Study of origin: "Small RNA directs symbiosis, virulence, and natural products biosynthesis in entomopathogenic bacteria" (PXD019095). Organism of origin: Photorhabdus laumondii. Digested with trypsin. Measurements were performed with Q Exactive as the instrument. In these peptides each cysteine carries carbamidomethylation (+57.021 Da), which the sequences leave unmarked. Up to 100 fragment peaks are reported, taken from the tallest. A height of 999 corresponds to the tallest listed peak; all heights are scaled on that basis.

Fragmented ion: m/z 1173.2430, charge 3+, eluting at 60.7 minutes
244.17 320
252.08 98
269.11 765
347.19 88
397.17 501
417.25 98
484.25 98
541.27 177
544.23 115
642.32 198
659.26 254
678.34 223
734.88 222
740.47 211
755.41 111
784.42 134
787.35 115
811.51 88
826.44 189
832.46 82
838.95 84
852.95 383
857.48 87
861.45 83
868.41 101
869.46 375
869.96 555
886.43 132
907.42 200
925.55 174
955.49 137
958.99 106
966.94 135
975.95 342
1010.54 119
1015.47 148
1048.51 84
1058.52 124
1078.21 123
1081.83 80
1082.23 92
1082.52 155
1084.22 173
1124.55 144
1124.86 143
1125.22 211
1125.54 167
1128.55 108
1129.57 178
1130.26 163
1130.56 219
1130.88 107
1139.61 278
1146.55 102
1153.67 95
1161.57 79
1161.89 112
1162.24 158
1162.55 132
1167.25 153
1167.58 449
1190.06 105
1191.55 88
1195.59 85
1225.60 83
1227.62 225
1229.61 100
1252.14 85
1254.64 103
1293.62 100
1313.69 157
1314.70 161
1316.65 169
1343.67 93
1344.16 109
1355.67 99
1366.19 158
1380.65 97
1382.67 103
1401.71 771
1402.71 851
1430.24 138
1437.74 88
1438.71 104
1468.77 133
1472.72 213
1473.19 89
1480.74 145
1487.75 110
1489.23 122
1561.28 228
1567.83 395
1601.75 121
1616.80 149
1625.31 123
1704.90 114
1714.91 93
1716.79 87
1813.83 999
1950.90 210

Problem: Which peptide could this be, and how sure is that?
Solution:
1. MHQFDKVELVQIVHPDESMDALEALTGHAEK [confident]

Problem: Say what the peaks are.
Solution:
mz,ion
269.11,b2
347.19,y3
397.17,b3
484.25,y4
541.27,y5
544.23,b4
642.32,y6
659.26,b5
678.34,b11++
734.88,b12++
755.41,y7
784.42,b13++
787.35,b6
826.44,y8
852.95,b14++
868.41,b7-H2O
886.43,b7
907.42,y17++
955.49,y9
958.99,b16++
966.94,y18-H2O++
975.95,y18++
1015.47,b8
1058.52,b18-NH3++
1128.55,b9
1129.57,y30+++
1139.61,y11
1167.25,prec-H2O+++
1167.58,prec-NH3+++
1190.06,b20++
1195.59,y22++
1225.60,b21++
1227.62,b10
1252.14,y23++
1254.64,y12
1316.65,y24++
1355.67,b11
1366.19,y25++
1430.24,y26++
1438.71,b25++
1468.77,b12
1472.72,y14
1480.74,b26-NH3++
1487.75,y27++
1489.23,b26++
1561.28,y28++
1567.83,b13
1601.75,y15
1616.80,y29-NH3++
1625.31,y29++
1704.90,b14
1716.79,y16
1813.83,y17
1950.90,y18